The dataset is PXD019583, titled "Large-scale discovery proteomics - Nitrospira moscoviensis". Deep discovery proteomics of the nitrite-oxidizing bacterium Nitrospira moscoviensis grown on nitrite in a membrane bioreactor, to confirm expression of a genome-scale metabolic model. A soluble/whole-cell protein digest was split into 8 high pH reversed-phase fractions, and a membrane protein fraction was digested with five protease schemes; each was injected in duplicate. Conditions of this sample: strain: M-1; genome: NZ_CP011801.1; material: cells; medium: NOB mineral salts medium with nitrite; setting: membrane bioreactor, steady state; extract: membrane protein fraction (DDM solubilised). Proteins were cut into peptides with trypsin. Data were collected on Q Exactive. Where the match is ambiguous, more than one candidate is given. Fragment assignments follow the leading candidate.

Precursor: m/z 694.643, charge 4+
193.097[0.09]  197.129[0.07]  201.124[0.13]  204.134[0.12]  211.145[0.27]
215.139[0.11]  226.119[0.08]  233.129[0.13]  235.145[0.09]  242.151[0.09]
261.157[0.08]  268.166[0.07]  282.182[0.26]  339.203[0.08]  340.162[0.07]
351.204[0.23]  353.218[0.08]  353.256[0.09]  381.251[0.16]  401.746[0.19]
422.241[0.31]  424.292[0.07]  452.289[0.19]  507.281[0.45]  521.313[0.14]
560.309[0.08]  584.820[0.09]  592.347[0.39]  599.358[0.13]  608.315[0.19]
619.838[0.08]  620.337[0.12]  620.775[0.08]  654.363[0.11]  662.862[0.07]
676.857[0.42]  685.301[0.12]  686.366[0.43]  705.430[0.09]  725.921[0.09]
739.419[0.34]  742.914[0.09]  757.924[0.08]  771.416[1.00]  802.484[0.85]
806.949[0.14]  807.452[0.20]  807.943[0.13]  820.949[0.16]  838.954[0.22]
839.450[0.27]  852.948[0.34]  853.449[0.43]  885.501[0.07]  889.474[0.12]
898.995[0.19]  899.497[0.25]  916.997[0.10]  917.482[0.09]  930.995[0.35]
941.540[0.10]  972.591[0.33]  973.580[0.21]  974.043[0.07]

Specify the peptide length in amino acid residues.
It contains 27 residues.

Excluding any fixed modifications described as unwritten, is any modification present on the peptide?
Yes, oxidation on M1.

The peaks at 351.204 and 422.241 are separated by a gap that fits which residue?
Between the peaks lies a gap of 71.037, matching alanine (A), for which the residue mass is 71.037.

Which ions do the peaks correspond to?
- 201.124: SI internal
- 204.134: y2
- 211.145: LP internal
- 242.151: AVA internal
- 261.157: y5^2
- 268.166: GLP internal
- 282.182: PIA internal
- 351.204: y3
- 353.218: y7^2
- 381.251: GLPI internal
- 401.746: y8^2
- 422.241: y4
- 452.289: PIAVA internal
- 521.313: y5
- 592.347: y6
- 599.358: PIAVAF internal
- 608.315: b11^2
- 686.366: b13^2
- 705.430: y7
- 742.914: b14^2
- 771.416: b15^2
- 802.484: y8
- 852.948: b16^2
- 853.449: b16^2 iso1
- 930.995: b18^2
- 972.591: y10

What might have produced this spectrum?
M[Oxidation]ERGQARSIAVVGLGYVGLPIAVAFGK [secure, 99%]